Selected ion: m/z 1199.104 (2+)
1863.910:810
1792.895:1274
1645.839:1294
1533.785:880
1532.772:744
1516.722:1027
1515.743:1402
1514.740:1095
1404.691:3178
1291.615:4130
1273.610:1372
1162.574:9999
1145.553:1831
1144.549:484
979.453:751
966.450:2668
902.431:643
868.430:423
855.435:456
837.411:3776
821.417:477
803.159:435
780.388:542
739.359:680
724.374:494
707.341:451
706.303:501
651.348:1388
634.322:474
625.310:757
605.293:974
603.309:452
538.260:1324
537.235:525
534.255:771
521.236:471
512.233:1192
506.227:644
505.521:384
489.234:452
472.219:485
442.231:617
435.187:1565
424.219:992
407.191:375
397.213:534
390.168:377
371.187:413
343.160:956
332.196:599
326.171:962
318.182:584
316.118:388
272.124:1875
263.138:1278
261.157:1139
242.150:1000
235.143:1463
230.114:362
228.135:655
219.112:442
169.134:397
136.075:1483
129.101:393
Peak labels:
1162.57,y10
1291.62,y11
837.41,y7
1404.69,y12
966.45,y8
272.12,int(VGD)
1145.55,y10-NH3
435.19,b4
136.08,immonium Y
235.14,a2
1515.74,y13-NH3
651.35,y5
1273.61,y11-H2O
538.26,y4
1645.84,y14
263.14,b2
1792.90,y15
512.23,int(PVEGE)
261.16,y2
1514.74,y13-H2O
242.15,int(LQ)
424.22,y3
605.29,b6
326.17,int(EPV)
343.16,int(GDVA)
1533.79,y13 isotope
534.26,b5
1532.77,y13
228.14,int(LN)
332.20,int(AFL)
318.18,int(VAF)
780.39,y6
1144.55,y10-H2O
634.32,y5-NH3
521.24,y4-NH3
219.11,int(AF)
129.10,y1-H2O
407.19,y3-NH3
Candidate peptides:
1. YVGDVAFLQIEPVEGELNYNK - confident, 99%
Mods: none | Chemical formula: C110H165N25O35 | Backbone bonds with an ion: 16 of 20 | Measured neutral mass: 2396.193 Da

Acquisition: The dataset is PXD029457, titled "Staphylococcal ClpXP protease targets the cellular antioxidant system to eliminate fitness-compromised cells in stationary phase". Sample from Staphylococcus aureus. The study asks how Staphylococcus aureus maintains population fitness in stationary phase after growth with excess glucose, proposing that acetate-induced protein damage triggers ClpXP-dependent cell death by degrading antioxidant capacity. Proteomes of a clpP mutant and wild type were compared in stationary phase, with three biological replicates per group. Digestion protease: trypsin. Mass spectrometer: Orbitrap Fusion Lumos.